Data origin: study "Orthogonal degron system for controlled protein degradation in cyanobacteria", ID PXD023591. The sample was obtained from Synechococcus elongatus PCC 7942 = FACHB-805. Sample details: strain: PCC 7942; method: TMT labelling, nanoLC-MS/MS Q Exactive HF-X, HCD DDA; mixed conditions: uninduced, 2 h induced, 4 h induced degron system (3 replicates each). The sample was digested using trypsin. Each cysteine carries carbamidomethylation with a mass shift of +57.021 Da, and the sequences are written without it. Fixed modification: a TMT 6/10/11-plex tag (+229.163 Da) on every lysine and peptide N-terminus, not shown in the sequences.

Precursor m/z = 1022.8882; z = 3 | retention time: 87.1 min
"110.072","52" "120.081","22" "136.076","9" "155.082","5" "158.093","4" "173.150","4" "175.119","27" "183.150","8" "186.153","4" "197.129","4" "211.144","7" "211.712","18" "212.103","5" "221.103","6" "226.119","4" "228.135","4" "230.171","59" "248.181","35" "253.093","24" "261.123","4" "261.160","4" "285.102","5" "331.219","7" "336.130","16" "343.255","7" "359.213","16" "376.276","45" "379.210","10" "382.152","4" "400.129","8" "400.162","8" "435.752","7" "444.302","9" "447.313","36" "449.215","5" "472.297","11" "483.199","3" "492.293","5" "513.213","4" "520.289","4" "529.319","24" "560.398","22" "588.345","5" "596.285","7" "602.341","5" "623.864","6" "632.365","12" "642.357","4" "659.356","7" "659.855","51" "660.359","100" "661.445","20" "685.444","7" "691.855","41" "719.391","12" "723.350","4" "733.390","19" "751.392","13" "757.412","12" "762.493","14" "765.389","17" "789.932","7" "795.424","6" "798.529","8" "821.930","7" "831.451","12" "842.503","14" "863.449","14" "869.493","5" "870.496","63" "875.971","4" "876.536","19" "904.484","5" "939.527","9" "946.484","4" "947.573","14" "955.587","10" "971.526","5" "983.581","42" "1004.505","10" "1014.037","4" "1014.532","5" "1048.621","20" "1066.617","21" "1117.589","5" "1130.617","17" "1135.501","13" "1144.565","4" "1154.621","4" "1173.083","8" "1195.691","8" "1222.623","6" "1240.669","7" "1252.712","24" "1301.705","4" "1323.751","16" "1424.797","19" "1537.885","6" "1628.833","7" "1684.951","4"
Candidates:
#1 ELGMPIIM(+15.99)HDFLTAGFTANTTLAK (confidence 0.99)
PTMs: oxidation on M8
Formula: C133[13C]8H226N30[15N]2O39S2
Calculated mass: 3065.6335 Da
Intensity explained: 66%
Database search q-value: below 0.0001
Neutral mass: 3065.643 Da
Fragment matches: imm. H 110.072, imm. F 120.081, int(PI-CO) 183.150, int(PI) 211.144, tag ion 230.171, int(HD) 253.093, int(FL) 261.160, int(M(+15.99)H) 285.102, a(1) 331.219, b(1) 359.213, y(1) 376.276, int(M(+15.99)HD) 400.129, int(HDF) 400.162, a(2) 444.302, y(2) 447.313, b(2) 472.297, int(IM(+15.99)HD) 513.213, b(3) 529.319, y(3) 560.398, a(4) 632.365, b(4) 660.359, y(4) 661.445, b(10)++ 691.855, int(PIIM(+15.99)HD) 723.350, b(5) 757.412, y(5) 762.493, b(11)++ 765.389, b(12)++ 821.930, a(6) 842.503, b(13)-H2O++ 863.449, b(6) 870.496, y(6) 876.536, y(7) 947.573, a(7) 955.587, b(7) 983.581, y(8) 1048.621, b(8)-CH4SO 1066.617, b(8) 1130.617, b(19)-NH3++ 1144.565, y(9) 1195.691, y(10) 1252.712, y(11) 1323.751, y(12) 1424.797, y(13) 1537.885, y(14) 1684.951
Likely also present: QTLLISLDAAGQPYVDSQPVTPEQLR (3+, m/z 1023.55): y(1) 175.119, y(5) 642.357, b(4) 685.444, b(5) 798.529, y(8) 939.527, y(10) 1154.621, y(14) 1628.833